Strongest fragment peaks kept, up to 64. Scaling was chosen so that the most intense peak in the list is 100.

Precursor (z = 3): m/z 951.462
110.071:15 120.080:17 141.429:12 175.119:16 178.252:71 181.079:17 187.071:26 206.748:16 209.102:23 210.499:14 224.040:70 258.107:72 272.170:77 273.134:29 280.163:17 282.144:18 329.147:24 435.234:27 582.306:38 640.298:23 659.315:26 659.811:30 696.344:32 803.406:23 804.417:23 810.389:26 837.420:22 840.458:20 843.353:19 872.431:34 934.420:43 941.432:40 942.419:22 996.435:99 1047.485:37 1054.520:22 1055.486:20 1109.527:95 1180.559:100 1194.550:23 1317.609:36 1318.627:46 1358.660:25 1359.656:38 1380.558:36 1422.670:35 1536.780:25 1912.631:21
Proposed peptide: HLNM[Oxidation]TVAELFLDIHAIYEEQQGSR with a sodium ion in place of a proton (+21.982 Da) (unlocalised), probability 0.40; alternatively something unlisted, probability 0.60
Precursor neutral mass: 2851.364 Da
Peak identities: 175.119 -> y1; 996.435 -> y8; 1109.527 -> y9; 1180.559 -> y10; 1317.609 -> y11; 659.315 -> y11++; 934.420 -> b8; 1047.485 -> b9; 1194.550 -> b10; 1422.670 -> b12; 872.431 -> b15++; 110.071 -> Imm-H; 120.080 -> Imm-F

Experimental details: Conditions of this sample: organism: Saccharomyces cerevisiae. The digestion used trypsin. Fragmentation technique: HCD.